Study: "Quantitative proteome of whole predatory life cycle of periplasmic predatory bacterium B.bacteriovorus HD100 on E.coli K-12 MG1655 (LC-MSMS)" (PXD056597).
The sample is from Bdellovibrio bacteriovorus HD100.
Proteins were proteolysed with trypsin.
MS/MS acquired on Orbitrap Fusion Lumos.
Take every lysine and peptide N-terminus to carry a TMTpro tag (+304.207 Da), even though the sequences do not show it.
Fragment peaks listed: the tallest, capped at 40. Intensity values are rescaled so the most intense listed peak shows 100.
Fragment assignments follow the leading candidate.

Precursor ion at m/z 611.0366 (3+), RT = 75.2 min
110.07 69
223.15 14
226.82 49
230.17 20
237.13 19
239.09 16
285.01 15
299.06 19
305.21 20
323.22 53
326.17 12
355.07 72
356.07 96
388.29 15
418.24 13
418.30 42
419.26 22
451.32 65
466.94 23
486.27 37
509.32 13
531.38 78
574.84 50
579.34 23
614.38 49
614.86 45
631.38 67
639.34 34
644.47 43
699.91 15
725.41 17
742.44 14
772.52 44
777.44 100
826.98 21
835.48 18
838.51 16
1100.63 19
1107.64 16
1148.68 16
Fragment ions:
| m/z | ion |
|---|---|
| 451.32 | y1 |
| 614.38 | y2 |
| 742.44 | y3 |
| 418.30 | b1 |
| 531.38 | b2 |
| 644.47 | b3 |
| 772.52 | b4 |
| 725.41 | y3-NH3 |
| 305.21 | cleaved tag |
Candidates:
1. LLIQPGYQYK - 0.99
PTMs: only the fixed ones | Formula: C75[13C]14H141N15[15N]4O21 | Monoisotopic mass: 1830.0901 Da | Mass error: -1.1 ppm | Source protein: S-adenosylmethionine:tRNA ribosyltransferase-isomerase (queA, Q6MKY9) | Taxon: Bdellovibrio bacteriovorus | Precursor neutral mass: 1830.088 Da | Stretches of unproven order: P5-Y7